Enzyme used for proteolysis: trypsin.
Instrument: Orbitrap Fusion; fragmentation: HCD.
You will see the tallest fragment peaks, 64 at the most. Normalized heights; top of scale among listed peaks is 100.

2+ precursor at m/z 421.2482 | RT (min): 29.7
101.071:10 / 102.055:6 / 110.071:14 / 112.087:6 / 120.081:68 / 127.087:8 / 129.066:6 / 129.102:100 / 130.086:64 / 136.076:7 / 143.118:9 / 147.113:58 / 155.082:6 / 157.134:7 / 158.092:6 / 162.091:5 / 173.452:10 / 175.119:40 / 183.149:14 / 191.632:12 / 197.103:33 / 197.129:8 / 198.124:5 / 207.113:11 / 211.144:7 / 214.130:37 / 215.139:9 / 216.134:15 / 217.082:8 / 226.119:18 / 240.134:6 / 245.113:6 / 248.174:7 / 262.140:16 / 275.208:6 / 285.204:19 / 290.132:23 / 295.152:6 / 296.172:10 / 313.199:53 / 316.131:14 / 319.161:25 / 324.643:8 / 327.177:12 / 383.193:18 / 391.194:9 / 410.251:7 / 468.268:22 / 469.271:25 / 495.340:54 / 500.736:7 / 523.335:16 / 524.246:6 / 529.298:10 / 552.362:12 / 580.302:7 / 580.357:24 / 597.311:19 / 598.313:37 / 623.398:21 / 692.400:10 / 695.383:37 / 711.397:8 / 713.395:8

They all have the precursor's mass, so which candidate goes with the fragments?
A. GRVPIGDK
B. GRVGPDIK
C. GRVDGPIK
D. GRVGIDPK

A

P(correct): 0.99
Matched peaks: y1 at 147.113; y2 at 262.140; y3 at 319.161; y5 at 529.298; b2 at 214.130; b3 at 313.199; b4 at 410.251; b5 at 523.335; b6 at 580.357; b7 at 695.383; y1-H2O at 129.102; y1-NH3 at 130.086; y2-NH3 at 245.113; b2-NH3 at 197.103; b3-NH3 at 296.172; a3 at 285.204; a5 at 495.340; a6 at 552.362; int. PIGD at 383.193; imm. R-NH3 at 112.087